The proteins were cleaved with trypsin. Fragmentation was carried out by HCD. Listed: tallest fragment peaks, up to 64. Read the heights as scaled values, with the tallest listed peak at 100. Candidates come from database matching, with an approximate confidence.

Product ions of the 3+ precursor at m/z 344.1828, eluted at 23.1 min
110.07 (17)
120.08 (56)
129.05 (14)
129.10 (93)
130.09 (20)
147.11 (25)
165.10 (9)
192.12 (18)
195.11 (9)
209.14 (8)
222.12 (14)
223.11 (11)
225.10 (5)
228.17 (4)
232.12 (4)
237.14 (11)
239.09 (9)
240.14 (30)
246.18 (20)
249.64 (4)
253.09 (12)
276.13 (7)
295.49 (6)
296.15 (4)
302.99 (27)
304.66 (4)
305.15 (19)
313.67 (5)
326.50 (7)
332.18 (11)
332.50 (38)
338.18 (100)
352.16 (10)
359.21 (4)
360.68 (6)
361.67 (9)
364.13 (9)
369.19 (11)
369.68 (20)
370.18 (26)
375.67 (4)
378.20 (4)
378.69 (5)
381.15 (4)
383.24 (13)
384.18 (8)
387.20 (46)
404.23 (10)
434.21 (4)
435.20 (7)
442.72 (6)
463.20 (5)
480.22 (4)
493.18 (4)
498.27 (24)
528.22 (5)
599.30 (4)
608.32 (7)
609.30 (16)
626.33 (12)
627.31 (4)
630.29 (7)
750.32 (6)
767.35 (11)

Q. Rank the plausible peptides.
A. EKFQDHVK
Est. probability: 99%
Next best: none in contention

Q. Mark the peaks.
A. {"imm(H)": 110.07, "imm(F)": 120.08, "y1-H2O+": 129.10, "y1-NH3+": 130.09, "y1+": 147.11, "y3++": 192.12, "internal HV-CO": 209.14, "internal DH-CO": 225.10, "y2-H2O+": 228.17, "internal HV": 237.14, "b2-H2O+": 240.14, "y2+": 246.18, "y4++": 249.64, "internal DH": 253.09, "internal FQ": 276.13, "y5-H2O++": 304.66, "y5-NH3++": 305.15, "y5++": 313.67, "precursor-H2O+++": 338.18, "internal DHV": 352.16, "y6-H2O++": 378.20, "internal QDH": 381.15, "y3+": 383.24, "b6-H2O++": 384.18, "y6++": 387.20, "internal KFQ": 404.23, "b7++": 442.72, "internal QDHV": 480.22, "y4+": 498.27, "internal FQDH": 528.22, "y5-H2O+": 608.32, "y5-NH3+": 609.30, "y5+": 626.33, "b5-H2O+": 630.29, "b6-H2O+": 767.35}

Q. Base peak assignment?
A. The ion precursor-H2O+++ accounts for m/z 338.18: the whole peptide after loss of water.

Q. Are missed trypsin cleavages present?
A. Cleavage did not occur after K2; the total is 1.

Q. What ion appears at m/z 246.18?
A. The ion at m/z 246.18 is y2+, corresponding to the last 2 residues (VK), charge 1+.

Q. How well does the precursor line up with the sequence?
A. The theoretical m/z is 344.1821, which gives an error of +2.2 ppm.